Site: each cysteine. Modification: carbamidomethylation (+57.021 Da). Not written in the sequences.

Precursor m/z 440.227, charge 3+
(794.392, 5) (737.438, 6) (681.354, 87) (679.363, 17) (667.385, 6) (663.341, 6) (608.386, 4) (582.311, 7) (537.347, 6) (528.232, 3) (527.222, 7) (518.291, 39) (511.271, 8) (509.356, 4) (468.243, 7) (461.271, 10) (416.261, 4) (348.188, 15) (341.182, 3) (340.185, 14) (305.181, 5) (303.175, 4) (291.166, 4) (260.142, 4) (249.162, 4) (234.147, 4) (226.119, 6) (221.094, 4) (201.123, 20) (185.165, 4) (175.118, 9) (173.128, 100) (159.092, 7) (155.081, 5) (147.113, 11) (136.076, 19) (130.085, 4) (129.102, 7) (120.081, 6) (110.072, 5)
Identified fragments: 110.072 H immonium | 159.092 W immonium | 175.118 y1 | 303.175 y2 | 340.185 y6^2+ | 511.271 y4 | 582.311 y5 | 679.363 y6 | 794.392 y7
Proposed peptide: LPGAWDPAAHQR
Assignment confidence: 0.99
Molecular formula: C59H87N19O16
Bond coverage: 6 of 11
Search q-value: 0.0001
Protein match: Arpin (ARPIN, Q17QU3)
Protein positions: 20-31
Neutral mass: 1317.659 Da

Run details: The sample was taken from Bos taurus. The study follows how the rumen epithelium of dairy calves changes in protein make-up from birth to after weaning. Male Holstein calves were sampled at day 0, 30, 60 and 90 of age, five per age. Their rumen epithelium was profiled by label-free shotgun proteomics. Experimental condition: strain: Holstein; material: rumen epithelium. The proteins underwent trypsin digestion. Instrument: Q Exactive HF; fragmentation: HCD.